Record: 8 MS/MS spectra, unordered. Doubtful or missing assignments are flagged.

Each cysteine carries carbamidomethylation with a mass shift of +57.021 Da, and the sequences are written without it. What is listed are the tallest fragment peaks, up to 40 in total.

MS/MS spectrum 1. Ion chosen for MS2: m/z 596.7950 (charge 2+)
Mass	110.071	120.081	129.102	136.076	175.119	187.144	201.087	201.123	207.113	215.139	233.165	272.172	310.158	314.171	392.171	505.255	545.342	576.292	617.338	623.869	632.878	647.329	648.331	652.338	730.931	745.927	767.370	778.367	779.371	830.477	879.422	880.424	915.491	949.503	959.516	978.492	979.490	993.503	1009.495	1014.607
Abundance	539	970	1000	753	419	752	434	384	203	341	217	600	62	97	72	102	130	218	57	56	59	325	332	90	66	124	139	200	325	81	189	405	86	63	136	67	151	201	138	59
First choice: AELTMAALCGR
Certainty: high, 99%
Precursor error: +1.2 ppm | Bond coverage: 8 of 10
Peak annotations:
mz,ion
201.087,b2+
175.119,y1+
647.329,y6+
576.292,y5+
778.367,y7+
879.422,y8+
505.255,y4+
314.171,b3+
392.171,y3+

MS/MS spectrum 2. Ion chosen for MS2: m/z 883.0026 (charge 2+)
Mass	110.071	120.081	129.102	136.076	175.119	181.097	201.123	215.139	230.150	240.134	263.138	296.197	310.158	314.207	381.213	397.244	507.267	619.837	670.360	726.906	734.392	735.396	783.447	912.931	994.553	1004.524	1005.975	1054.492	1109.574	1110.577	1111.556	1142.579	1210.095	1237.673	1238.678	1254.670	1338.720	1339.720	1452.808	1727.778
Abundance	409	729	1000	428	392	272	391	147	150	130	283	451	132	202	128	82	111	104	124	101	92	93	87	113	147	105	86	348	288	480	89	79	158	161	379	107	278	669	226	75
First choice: LSIITKDLFQVAFNR
Certainty: high, 99%
Precursor error: -1.6 ppm | Bond coverage: 9 of 14
Peak annotations:
mz,ion
120.081,imm F
296.197,b3-H2O+
175.119,y1+
201.123,b2+
1109.574,y9+
1338.720,y11+
314.207,b3+
1237.673,y10+
994.553,y8+
507.267,y4+
734.392,y6+

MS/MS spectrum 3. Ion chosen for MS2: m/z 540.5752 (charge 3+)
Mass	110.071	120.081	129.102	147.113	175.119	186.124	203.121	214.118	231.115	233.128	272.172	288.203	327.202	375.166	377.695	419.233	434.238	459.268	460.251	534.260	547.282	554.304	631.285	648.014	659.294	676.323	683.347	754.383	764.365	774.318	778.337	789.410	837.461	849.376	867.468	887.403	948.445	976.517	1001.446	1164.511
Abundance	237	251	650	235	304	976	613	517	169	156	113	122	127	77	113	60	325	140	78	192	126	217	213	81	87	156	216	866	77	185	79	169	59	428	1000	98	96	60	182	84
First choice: AGETPYNIDCSHQK
Certainty: fairly high, 90%
Precursor error: -0.5 ppm | Bond coverage: 7 of 13
Peak annotations:
mz,ion
129.102,y1-H2O+
110.071,imm H
147.113,y1+
631.285,y10++
774.318,y6+
1001.446,y8+
887.403,y7+
659.294,y5+
1164.511,y9+

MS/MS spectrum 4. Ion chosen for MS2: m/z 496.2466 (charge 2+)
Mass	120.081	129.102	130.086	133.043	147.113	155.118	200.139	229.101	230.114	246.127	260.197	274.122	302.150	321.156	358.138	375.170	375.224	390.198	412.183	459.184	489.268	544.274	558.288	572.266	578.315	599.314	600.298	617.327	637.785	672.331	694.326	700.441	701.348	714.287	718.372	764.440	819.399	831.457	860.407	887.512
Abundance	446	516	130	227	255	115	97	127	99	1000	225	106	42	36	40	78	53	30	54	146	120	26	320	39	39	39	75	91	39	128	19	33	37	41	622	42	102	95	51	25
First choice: CLTQNDLK
Certainty: high, 99%
Precursor error: -1.8 ppm | Bond coverage: 7 of 7
Peak annotations:
mz,ion
246.127,a2+
718.372,y6+
129.102,y1-H2O+
147.113,y1+
133.043,a1+
260.197,y2+
459.184,TQND internal
130.086,y1-NH3+
489.268,y4+
274.122,b2+
230.114,TQ internal
831.457,y7+
617.327,y5+
375.170,b3+
600.298,y5-NH3+
375.224,y3+
714.287,b6-H2O+
358.138,QND internal
599.314,y5-H2O+
701.348,y6-NH3+

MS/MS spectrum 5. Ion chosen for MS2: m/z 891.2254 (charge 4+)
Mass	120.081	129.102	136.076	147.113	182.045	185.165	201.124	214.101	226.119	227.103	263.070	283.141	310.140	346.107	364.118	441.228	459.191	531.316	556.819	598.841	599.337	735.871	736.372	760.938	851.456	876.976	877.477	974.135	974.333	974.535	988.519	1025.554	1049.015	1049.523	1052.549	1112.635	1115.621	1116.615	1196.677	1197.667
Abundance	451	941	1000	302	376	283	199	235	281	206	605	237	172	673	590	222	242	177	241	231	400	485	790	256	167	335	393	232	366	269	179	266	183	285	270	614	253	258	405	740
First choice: VLNWVREQPEKEPELQQYVPQLQNNTILR
Certainty: low, 60%
Peak annotations:
mz,ion
136.076,imm Y
1196.677,y10+
185.165,a2+
1052.549,b17++
1025.554,b8+
598.841,y10++
988.519,b16++

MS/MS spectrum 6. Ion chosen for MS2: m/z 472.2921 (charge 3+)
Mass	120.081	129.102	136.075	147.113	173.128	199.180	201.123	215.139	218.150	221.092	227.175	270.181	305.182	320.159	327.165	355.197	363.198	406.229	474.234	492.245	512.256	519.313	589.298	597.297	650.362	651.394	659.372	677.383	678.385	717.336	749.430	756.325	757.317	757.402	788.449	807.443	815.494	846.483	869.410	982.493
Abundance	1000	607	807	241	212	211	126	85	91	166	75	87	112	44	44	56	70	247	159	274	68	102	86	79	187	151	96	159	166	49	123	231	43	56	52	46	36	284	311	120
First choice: ISASLKQALDKLK
Certainty: fairly high, 90%
Precursor error: -0.7 ppm | Bond coverage: 4 of 12
Peak annotations:
mz,ion
129.102,y1-H2O+
147.113,y1+
173.128,a2+
651.394,y12++
201.123,b2+
815.494,y7+

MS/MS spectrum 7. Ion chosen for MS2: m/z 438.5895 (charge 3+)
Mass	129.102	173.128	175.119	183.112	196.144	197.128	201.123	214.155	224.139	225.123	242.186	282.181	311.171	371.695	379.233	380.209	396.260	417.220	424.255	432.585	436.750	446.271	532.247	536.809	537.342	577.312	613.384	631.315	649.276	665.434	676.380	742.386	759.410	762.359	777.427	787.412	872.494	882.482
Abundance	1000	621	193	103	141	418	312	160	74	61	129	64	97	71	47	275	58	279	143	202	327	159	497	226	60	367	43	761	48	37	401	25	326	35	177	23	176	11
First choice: QLSILKVDQNR
Certainty: high, 99%
Precursor error: +0.3 ppm | Bond coverage: 7 of 10
Peak annotations:
mz,ion
631.315,y5+
173.128,LS-CO internal
532.247,y4+
436.750,y7++
759.410,y6+
201.123,LS internal
417.220,y3+
380.209,y6++
536.809,y9++
432.585,precursor-H2O+++
175.119,y1+
872.494,y7+
214.155,a2+
424.255,b4-H2O+
242.186,LK internal
183.112,LS-H2O internal
311.171,b3-H2O+
224.139,b2-H2O+
371.695,y6-NH3++
225.123,b2-NH3+
537.342,b5-H2O+
665.434,b6-H2O+
742.386,y6-NH3+

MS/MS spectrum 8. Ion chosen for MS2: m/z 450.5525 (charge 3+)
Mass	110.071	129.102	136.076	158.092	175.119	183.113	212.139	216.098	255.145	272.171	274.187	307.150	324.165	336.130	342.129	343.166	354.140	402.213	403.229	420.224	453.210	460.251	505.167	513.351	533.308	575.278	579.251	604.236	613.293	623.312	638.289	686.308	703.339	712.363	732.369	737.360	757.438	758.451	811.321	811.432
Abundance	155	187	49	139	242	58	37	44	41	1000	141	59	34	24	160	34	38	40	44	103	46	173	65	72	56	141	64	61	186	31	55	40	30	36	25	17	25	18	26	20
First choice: NAESHVVPEDPR
Certainty: fairly high, 90%
Precursor error: -1.1 ppm | Bond coverage: 5 of 11
Peak annotations:
mz,ion
272.171,y2+
175.119,y1+
613.293,y5+
342.129,PED internal
110.071,imm H
158.092,a2+
307.150,y5++
638.289,b6+
453.210,ESHV internal
255.145,y2-NH3+
354.140,ESH internal
712.363,y6+
324.165,SHV internal
336.130,ESH-H2O internal
811.432,y7+
737.360,b7+

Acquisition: Organism(s): Homo sapiens. TurboID streptavidin pull-down gel bands; reduction, alkylation, in-gel trypsin digestion. The proteins underwent trypsin digestion. Frag. method: HCD.